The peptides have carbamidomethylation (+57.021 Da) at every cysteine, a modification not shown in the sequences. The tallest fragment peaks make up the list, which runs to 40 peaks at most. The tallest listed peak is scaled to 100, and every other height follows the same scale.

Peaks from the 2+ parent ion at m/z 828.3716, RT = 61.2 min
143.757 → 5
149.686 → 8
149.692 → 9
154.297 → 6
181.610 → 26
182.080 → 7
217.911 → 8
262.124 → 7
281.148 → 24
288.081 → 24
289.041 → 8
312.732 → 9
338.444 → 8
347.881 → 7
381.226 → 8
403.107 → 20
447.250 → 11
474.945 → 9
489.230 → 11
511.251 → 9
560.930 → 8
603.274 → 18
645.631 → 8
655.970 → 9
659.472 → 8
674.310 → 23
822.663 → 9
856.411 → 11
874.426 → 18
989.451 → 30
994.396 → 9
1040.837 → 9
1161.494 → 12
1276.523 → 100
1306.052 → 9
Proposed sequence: YPEVNASIDGDDVVY
Confidence in the match: 99%
Runners-up: none
Modifications: none
Formula: C73H106N16O28
Calculated monoisotopic mass: 1654.7362 Da
Precursor error: -4.6 ppm
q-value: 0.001
Neutral mass: 1654.729 Da
Specificity: one end was not made by the enzyme
Fragment assignments:
- 1276.523: b12+
- 989.451: b9+
- 281.148: y2+
- 288.081: DGD internal
- 674.310: b6+
- 403.107: DGDD internal
- 874.426: b8+
- 603.274: b5+
- 1161.494: b11+
- 856.411: b8-H2O+
- 489.230: b4+
- 511.251: PEVNA internal
- 182.080: y1+

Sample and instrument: Protease for the digest: trypsin. The mass spectrometer used was Orbitrap Fusion Lumos, with HCD as the fragmentation method.